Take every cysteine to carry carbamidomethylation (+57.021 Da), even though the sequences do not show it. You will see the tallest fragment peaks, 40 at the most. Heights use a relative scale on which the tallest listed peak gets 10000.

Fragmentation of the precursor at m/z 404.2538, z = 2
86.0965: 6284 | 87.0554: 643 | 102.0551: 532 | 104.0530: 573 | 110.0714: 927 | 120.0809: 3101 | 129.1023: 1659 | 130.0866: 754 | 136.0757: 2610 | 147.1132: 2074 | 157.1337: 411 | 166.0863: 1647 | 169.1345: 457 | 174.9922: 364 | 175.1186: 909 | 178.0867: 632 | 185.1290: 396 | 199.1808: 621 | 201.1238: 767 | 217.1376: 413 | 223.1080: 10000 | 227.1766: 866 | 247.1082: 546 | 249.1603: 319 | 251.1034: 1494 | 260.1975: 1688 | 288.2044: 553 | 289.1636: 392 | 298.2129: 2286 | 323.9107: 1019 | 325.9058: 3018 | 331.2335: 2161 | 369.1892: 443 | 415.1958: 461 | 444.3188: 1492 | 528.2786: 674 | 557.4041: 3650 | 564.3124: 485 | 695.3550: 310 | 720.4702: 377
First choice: SYLIALK (98%)
PTMs: none
Elemental formula: C39H66N8O10
Theoretical neutral mass: 806.4902 Da
Precursor mass error: +3.5 ppm
Bond coverage: 6 of 6
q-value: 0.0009
Neutral mass: 806.493 Da
Residues the ladder does not order: none
Assigned peaks:
86.0965 immonium L/I
129.1023 y1-H2O
130.0866 y1-NH3
136.0757 immonium Y
147.1132 y1
157.1337 internal IA-CO
185.1290 internal IA
199.1808 internal LI-CO
223.1080 a2
227.1766 internal LI
251.1034 b2
260.1975 y2
298.2129 internal LIA
331.2335 y3
444.3188 y4
557.4041 y5
720.4702 y6

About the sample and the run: Sample conditions: organism: Plasmodium falciparum; strain: NF54; extract: streptavidin pull-down of biotinylated proteins; method: nanoLC-MS/MS Orbitrap Exploris 480 DDA positive mode. Proteins were subjected to digestion with trypsin. Fragmentation = HCD.